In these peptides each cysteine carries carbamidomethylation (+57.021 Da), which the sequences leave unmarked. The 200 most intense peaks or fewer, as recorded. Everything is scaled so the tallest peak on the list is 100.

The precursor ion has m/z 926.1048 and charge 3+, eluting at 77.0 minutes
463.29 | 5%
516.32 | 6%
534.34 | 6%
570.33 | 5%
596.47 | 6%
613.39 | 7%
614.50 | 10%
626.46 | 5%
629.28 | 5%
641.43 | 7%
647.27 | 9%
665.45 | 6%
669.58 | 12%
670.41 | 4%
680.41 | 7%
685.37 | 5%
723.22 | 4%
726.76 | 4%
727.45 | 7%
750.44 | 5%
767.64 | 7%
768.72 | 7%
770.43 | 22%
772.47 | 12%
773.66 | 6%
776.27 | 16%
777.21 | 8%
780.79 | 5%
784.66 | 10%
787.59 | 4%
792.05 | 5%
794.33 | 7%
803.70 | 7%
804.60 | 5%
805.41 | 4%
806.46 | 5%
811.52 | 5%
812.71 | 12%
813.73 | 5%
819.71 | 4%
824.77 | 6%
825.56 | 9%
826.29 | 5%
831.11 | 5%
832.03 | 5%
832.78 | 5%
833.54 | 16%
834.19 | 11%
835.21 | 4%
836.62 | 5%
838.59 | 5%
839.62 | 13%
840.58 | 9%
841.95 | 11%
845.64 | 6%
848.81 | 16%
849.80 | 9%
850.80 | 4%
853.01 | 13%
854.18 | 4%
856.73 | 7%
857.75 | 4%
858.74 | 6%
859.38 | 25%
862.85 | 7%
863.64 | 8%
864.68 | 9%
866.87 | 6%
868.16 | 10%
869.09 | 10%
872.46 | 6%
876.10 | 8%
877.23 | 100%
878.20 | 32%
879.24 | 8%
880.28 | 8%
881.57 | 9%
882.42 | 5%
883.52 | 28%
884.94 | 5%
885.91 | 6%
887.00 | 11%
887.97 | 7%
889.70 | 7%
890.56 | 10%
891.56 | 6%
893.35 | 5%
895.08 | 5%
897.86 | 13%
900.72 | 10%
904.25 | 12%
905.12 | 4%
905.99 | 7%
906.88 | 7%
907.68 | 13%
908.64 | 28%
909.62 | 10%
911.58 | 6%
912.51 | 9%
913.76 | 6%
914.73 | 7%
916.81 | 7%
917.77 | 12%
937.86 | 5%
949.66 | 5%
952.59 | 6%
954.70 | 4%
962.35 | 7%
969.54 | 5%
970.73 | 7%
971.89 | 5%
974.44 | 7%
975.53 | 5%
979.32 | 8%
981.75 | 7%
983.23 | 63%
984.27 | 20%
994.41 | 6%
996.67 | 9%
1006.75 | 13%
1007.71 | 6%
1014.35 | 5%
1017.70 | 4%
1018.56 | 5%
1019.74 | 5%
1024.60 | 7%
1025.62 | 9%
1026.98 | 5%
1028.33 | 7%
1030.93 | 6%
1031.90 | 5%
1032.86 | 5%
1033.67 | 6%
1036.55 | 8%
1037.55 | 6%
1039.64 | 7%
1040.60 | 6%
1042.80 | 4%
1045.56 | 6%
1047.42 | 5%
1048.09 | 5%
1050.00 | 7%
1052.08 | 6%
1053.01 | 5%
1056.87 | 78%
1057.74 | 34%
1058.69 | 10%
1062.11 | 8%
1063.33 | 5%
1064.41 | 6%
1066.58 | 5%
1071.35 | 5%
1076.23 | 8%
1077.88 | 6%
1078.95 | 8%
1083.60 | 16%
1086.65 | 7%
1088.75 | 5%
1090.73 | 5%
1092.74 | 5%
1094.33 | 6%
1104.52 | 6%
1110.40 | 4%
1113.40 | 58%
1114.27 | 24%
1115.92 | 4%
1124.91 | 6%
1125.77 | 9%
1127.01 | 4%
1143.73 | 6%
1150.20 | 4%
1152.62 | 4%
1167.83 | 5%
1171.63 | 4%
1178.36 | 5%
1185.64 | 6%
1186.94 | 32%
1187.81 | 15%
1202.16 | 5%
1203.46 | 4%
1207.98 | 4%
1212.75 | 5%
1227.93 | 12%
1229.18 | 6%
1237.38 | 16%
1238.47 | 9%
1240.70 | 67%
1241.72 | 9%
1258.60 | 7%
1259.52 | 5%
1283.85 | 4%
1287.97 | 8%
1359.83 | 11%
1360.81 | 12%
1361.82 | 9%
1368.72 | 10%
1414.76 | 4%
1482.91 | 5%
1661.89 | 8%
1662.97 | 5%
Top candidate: SDTTFLFLVGQDDHNWKSEFYAR 0.99
Modified residues: none | Molecular formula: C127H178N32O39 | Calculated monoisotopic mass: 2775.2929 Da | Precursor error: -0.1 ppm | Explained intensity: 23% | Cleavages seen: 10 of 22
Peak assignments:
- 685.37: y5
- 772.47: y6
- 784.66: y12(2+)
- 848.81: y13(2+)
- 877.23: y14(2+)
- 983.23: y16(2+)
- 1056.87: y17(2+)
- 1113.40: y18(2+)
- 1186.94: y19(2+)
- 1237.38: y20(2+)
- 1024.60: b9
- 883.52: y7-NH3
- 647.27: b6-H2O
- 773.66: y6 13C

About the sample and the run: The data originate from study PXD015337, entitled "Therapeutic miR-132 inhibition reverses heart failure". This sample is of Rattus norvegicus origin. The sample: material: neonatal rat cardiomyocytes, membrane protein fraction. Digest: trypsin. Instrument: Orbitrap Fusion Lumos. Fragment tolerance: 0.5 m/z.